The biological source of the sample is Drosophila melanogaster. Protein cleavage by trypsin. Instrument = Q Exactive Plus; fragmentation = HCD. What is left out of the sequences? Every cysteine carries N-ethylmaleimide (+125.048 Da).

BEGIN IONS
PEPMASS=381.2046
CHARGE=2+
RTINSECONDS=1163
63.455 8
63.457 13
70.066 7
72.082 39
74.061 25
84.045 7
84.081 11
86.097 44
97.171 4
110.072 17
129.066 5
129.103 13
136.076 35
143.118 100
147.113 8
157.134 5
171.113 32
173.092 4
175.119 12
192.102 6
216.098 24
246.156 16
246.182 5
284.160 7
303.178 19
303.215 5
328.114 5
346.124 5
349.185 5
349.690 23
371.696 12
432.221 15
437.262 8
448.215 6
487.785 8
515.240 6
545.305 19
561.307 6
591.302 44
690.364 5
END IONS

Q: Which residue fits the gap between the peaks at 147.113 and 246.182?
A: Taking the difference yields 99.069, in agreement with valine (V), residue mass 99.068.

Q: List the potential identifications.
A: AVDETVK
Assignment confidence: 0.95

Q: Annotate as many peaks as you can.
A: {"y(1) +K": 147.113, "y(2) +V": 246.182, "y(5) +DET": 591.302, "y(6) +V": 690.364, "b(2) +AV": 171.113, "y(1)-H2O": 129.103, "a(2)": 143.118, "internal DET-H2O": 328.114, "internal DET": 346.124, "imm. V": 72.082, "imm. T": 74.061, "imm. E-H2O": 84.045, "imm. K-NH3": 84.081}

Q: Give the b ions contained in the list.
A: b2.

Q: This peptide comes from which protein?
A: Protein unc-13 homolog 4B (stac, Q9VBY8), residues 697 to 703.

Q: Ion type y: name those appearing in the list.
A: y1, y2, y5 and y6.

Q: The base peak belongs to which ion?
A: The peak at m/z 143.118 is a(2): the first 2 residues (AV), charge 1+, minus CO.